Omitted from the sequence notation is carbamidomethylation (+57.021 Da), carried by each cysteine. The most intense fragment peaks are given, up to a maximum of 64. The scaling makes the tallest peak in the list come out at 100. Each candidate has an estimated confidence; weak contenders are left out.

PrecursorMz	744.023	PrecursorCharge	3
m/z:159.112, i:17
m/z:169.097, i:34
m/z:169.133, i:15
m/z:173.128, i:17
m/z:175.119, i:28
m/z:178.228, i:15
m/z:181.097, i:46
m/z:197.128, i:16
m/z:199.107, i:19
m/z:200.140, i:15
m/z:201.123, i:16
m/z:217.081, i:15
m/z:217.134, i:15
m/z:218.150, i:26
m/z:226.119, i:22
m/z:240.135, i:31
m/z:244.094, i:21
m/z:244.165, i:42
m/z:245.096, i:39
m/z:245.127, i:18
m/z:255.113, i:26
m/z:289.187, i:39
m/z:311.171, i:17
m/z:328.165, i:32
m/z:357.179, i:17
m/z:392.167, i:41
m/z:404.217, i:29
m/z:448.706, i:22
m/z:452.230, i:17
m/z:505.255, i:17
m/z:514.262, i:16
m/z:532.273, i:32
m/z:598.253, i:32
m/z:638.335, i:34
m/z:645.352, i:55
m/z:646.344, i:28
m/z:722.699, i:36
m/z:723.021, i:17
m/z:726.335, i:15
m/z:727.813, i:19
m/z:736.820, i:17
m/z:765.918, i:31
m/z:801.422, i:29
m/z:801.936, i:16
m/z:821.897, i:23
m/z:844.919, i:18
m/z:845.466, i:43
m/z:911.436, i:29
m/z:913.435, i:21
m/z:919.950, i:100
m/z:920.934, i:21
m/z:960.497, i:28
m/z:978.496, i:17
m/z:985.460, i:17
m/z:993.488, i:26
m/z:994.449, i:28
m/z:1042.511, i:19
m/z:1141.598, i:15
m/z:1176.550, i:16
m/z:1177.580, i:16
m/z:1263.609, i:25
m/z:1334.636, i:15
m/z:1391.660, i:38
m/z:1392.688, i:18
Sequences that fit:
  M[+15.9949]PFPVNHGASSEDSLLQDAAK: almost certain
Mods: oxidation on M1
Chemical formula: C95H148N26O34S
Theoretical neutral mass: 2229.0372 Da
Explained intensity: 59%
Precursor neutral mass: 2229.047 Da
Identified fragments:
218.150: y2
289.187: y3
404.217: y4
532.273: y5
645.352: y6
845.466: y8
960.497: y9
1263.609: y12
1334.636: y13
1391.660: y14
821.897: y16^2
919.950: y18^2
993.488: y19^2
245.096: b2
392.167: b3
448.706: b8^2
736.820: b14^2
200.140: y2-H2O
201.123: y2-NH3
514.262: y5-H2O
911.436: y18-NH3^2
181.097: b2-CH4SO
328.165: b3-CH4SO
638.335: b6-CH4SO
727.813: b14-H2O^2
169.133: internal PV-CO
197.128: internal PV
217.081: internal SE
217.134: internal PF-CO
244.094: internal QD
245.127: internal PF
311.171: internal PVN
357.179: internal LQD
505.255: internal PVNHG

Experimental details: Source species: Mus musculus. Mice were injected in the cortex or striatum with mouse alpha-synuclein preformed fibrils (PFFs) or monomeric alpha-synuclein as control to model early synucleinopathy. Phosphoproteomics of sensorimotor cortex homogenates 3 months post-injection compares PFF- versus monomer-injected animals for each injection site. Cortex homogenized in ammonium bicarbonate with inhibitors, acetone precipitated, reduced/alkylated (iodoethanol), barocycler trypsin digestion, C18 desalting, PolyMAC phosphopeptide enrichment; nanoLC C18 160-min gradient, Orbitrap Fusion Lumos DDA HCD. Conditions of this sample: strain: C57; material: sensorimotor cortex homogenate; treatment: monomeric alpha-synuclein (control); time: 3 months post-injection; extract: phosphopeptide enrichment (PolyMAC). Proteins were cut into peptides with trypsin. Fragmentation: HCD; instrument: Orbitrap Fusion Lumos.